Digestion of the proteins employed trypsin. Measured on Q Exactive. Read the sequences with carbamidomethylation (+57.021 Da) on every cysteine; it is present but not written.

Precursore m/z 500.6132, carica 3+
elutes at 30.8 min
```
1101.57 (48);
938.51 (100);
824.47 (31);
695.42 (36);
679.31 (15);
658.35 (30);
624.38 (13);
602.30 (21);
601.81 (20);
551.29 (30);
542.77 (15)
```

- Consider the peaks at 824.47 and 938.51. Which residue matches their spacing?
  The residue mass of asparagine (N) is 114.04, which matches the gap of 114.04.

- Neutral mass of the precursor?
  A neutral mass of 1498.818 Da follows from (m/z − 1.00728) × 3.

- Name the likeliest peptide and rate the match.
  #1 AILTYNEANHLIK - 99%

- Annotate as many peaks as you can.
  624.38 [y5] | 695.42 [y6] | 824.47 [y7] | 938.51 [y8] | 1101.57 [y9] | 551.29 [y9++] | 601.81 [y10++] | 658.35 [y11++] | 542.77 [y9-NH3++]

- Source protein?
  Calreticulin-2 (CRT2, Q38858), residues 149 to 161 (not unique: other genes encoding it, 3).

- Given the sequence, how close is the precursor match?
  The computed m/z is 500.6121; the error is therefore +2.3 ppm.

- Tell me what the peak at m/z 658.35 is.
  The ion y11++ accounts for m/z 658.35: the last 11 residues (LTYNEANHLIK), charge 2+.